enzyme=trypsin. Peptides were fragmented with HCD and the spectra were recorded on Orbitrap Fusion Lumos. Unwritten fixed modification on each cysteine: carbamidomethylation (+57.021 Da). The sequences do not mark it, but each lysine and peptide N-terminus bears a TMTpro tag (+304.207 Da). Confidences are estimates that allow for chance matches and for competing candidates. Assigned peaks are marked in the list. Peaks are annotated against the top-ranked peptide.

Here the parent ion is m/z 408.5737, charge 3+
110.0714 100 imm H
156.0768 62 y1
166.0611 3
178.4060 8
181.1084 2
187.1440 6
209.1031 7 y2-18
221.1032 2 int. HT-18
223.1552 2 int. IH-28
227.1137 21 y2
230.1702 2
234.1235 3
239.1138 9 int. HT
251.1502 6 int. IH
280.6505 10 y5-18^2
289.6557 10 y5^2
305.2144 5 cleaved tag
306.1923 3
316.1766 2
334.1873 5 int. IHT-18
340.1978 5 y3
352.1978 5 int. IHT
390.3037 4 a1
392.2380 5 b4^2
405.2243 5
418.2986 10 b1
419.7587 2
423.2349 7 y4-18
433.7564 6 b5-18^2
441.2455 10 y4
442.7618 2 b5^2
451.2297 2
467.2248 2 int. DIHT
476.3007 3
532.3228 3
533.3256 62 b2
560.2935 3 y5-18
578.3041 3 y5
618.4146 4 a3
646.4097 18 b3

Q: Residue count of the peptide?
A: Length: 8 residues.

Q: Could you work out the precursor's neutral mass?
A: Take the m/z, subtract 1.00728, multiply what remains by 3, and you get 1222.699 Da.

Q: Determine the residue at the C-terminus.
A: Histidine, H.

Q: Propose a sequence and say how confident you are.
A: LDIHTLAH (confidence 99%)